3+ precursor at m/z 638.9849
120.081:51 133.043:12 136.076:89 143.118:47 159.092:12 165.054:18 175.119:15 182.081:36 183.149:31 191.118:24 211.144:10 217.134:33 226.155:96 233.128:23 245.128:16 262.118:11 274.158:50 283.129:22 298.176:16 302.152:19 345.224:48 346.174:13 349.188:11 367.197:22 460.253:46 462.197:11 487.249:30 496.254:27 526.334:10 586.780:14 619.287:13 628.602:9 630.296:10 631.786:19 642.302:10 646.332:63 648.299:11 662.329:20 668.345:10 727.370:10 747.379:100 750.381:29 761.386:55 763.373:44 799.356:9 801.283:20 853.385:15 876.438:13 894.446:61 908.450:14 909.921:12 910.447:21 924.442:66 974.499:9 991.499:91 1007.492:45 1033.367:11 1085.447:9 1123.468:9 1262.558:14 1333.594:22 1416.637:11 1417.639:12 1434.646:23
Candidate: AFQDK(+58.01)LYPFTWDAVR
Conf.: 0.75
Annotated peaks:
y6 747.379
y8 991.499
immonium Y 136.076
b7 924.442
y5 646.332
y7 894.446
b6 761.386
immonium F 120.081
y3 345.224
y4 460.253
internal PF-CO 217.134
y8-H2O^2 487.249
y8^2 496.254
a2 191.118
internal PF 245.128
y1 175.119
y7-H2O 876.438
internal PFT 346.174
immonium W 159.092
b5 648.299
b4 462.197
y11^2 727.370

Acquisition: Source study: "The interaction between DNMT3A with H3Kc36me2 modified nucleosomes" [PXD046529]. The specimen is from Homo sapiens. Cross-linking mass spectrometry of recombinant DNMT3A1 (residues 1-427) bound to H3Kc36me2-modified nucleosomes, to map the interfaces between the methyltransferase and the nucleosome. All runs come from one cross-linked complex and are repeat injections or replicates, with no condition groups. Experimental condition: material: recombinant DNMT3A1 (1-427) in complex with H3Kc36me2 nucleosomes; treatment: EDC/sulfo-NHS cross-linking; extract: gel bands above DNMT3A1 1-427, tryptic digest. The proteins were cleaved with trypsin. Data were collected on Orbitrap Fusion Lumos.